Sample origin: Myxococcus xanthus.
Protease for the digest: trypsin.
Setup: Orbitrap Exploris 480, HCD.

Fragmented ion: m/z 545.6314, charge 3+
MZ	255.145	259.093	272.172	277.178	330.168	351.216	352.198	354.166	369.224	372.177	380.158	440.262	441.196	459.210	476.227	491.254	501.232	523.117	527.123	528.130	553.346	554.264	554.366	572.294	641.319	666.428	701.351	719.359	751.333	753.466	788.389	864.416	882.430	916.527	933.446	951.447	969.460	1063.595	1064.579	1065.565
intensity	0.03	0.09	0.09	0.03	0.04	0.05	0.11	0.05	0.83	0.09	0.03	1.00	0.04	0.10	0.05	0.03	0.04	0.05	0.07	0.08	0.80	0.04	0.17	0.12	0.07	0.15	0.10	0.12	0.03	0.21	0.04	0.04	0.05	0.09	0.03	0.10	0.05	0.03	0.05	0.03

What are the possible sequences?
#1 TVEELFYSLLAPPR (prob. 99%)

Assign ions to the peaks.
- 272.172: y2
- 369.224: y3
- 440.262: y4
- 553.346: y5
- 277.178: y5++
- 666.428: y6
- 753.466: y7
- 916.527: y8
- 1063.595: y9
- 330.168: b3
- 459.210: b4
- 572.294: b5
- 719.359: b6
- 882.430: b7
- 969.460: b8
- 255.145: y2-NH3
- 351.216: y3-H2O
- 352.198: y3-NH3
- 441.196: b4-H2O
- 701.351: b6-H2O
- 864.416: b7-H2O
- 951.447: b8-H2O
- 259.093: int. EE
- 354.166: int. EEL-H2O
- 372.177: int. EEL